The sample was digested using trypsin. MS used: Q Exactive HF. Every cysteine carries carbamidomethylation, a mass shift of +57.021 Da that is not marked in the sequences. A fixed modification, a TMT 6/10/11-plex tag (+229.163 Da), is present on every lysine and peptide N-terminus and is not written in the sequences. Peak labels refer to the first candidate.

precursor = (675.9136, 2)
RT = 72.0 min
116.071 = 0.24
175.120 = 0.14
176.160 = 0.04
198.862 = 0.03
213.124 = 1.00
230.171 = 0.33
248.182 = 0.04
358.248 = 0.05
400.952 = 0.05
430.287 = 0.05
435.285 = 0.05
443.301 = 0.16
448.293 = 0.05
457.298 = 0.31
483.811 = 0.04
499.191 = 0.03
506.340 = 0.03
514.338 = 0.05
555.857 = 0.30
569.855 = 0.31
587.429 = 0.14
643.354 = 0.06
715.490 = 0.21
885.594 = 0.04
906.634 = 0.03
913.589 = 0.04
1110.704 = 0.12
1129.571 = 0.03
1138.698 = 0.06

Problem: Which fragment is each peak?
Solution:
116.071 → y1
213.124 → y2
587.429 → b1
715.490 → b2
913.589 → b4
457.298 → b4^2
1138.698 → b6
569.855 → b6^2
448.293 → b4-H2O^2
885.594 → a4
1110.704 → a6
230.171 → whole tag

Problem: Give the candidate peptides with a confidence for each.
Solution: KQPTPQPP
Confidence in the match: 0.98

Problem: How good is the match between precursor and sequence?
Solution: The m/z calculates to 675.9109, so the error is +4.0 ppm.

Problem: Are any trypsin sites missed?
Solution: Yes, 1; the enzyme did not cut after K1.

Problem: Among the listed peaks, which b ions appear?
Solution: b1, b2, b4 and b6.